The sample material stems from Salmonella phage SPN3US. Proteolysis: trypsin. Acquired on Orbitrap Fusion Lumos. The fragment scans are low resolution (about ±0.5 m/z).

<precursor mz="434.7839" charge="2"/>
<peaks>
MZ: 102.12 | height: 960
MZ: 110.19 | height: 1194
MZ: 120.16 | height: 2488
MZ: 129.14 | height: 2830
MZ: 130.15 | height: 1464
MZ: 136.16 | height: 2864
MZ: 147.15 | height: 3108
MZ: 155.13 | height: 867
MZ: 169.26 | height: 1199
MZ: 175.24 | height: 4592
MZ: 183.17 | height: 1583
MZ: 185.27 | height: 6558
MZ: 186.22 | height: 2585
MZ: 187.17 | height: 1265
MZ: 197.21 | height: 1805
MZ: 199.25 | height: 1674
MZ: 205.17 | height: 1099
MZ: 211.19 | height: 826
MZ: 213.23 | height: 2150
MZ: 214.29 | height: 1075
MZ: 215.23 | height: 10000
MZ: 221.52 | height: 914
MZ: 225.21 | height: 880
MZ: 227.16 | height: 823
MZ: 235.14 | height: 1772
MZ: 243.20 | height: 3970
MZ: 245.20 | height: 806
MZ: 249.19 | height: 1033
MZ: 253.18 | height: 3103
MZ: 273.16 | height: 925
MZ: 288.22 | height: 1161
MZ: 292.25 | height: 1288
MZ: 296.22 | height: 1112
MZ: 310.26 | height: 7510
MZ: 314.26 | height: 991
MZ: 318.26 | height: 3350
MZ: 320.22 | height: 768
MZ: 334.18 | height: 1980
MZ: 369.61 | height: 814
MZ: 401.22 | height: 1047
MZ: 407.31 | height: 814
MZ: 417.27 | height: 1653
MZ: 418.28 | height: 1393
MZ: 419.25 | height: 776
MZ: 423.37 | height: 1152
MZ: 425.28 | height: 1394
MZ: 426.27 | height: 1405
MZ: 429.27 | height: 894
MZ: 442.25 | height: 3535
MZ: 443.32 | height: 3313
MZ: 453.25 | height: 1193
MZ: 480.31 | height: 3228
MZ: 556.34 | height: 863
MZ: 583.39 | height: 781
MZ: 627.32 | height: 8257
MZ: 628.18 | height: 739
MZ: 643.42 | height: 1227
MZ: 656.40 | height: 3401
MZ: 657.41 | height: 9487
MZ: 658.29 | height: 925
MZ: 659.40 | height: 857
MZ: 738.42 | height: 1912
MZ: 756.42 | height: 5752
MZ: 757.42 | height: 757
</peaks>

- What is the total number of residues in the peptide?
  It contains 8 residues.

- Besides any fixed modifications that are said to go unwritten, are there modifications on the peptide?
  Modifications to report: none.

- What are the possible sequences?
  - LVTLPGIR | strong

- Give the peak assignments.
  {"a2": 185.27, "y1": 175.24, "y4": 442.25, "y6": 656.40, "b2": 213.23, "y2": 288.22, "b3-H2O": 296.22, "b3": 314.26}